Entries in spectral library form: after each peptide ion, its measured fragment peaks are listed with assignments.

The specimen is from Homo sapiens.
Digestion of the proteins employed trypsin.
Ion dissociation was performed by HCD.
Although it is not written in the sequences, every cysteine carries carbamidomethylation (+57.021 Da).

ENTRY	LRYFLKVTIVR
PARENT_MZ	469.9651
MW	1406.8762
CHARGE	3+
120.081 (24) "imm F"
129.102 (590)
158.092 (21) "y1-NH3"
173.128 (29) "int. VT-CO"
175.118 (130) "y1"
187.143 (25) "int. TI-CO"
201.123 (26) "int. VT"
215.139 (27) "int. TI"
242.186 (26) "int. LK"
253.165 (74) "b2-NH3"
257.160 (69) "y2-NH3"
270.192 (44) "b2"
274.187 (79) "y2"
276.667 (85)
294.198 (23) "y5++"
296.196 (22)
333.210 (35)
358.244 (49) "y6++"
387.270 (191) "y3"
411.254 (21) "b6++"
416.228 (31) "b3-NH3"
433.254 (38) "b3"
444.293 (27)
446.790 (65)
451.783 (174) "b7-H2O++"
460.788 (244) "b7++"
463.961 (49) "parent-H2O+++"
464.293 (76) "parent-NH3+++"
488.318 (1000) "y4"
552.328 (75) "a4"
569.375 (38) "y5-H2O"
570.365 (20) "y5-NH3"
580.323 (281) "b4"
587.386 (714) "y5"
597.371 (32)
665.411 (342) "a5"
693.406 (627) "b5"
710.432 (135)
715.480 (139) "y6"
821.500 (313) "b6"
Posterior probability: 99%